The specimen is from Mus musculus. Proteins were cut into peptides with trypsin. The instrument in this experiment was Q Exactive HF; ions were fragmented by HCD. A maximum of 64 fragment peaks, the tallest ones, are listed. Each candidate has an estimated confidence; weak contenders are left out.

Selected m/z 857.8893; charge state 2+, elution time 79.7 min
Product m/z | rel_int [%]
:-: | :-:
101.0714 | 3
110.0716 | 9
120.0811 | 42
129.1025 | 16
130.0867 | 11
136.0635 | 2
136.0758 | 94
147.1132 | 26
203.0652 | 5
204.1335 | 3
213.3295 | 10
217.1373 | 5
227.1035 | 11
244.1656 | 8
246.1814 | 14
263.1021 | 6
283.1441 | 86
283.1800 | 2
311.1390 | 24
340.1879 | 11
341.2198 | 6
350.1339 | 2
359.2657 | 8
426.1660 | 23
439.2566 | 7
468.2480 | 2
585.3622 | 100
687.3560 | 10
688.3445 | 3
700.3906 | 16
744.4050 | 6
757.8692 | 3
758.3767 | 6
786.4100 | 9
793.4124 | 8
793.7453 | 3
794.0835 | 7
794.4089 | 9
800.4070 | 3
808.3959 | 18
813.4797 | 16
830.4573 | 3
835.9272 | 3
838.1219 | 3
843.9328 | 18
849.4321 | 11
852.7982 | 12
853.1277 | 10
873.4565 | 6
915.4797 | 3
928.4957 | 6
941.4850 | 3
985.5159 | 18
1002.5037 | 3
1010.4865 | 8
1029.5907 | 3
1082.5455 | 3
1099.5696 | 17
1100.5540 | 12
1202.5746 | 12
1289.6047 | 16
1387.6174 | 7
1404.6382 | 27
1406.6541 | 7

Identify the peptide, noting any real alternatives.
YFDSCNGDLDPEIVK
Posterior probability: 99%

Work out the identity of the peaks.
immonium F = 120.0811, y(1)-H2O = 129.1025, y(1)-NH3 = 130.0867, immonium Y = 136.0758, y(1) = 147.1132, DS internal = 203.0652, PE internal = 227.1035, y(2) = 246.1814, FD internal = 263.1021, a(2) = 283.1441, b(2) = 311.1390, PEI internal = 340.1879, FDS internal = 350.1339, y(3) = 359.2657, b(3) = 426.1660, PEIV internal = 439.2566, y(5) = 585.3622, y(6) = 700.3906, y(7) = 813.4797, y(8) = 928.4957, y(9) = 985.5159, y(10)-NH3 = 1082.5455, y(10) = 1099.5696, y(11) = 1202.5746, y(12) = 1289.6047, y(13)-NH3 = 1387.6174, y(13) = 1404.6382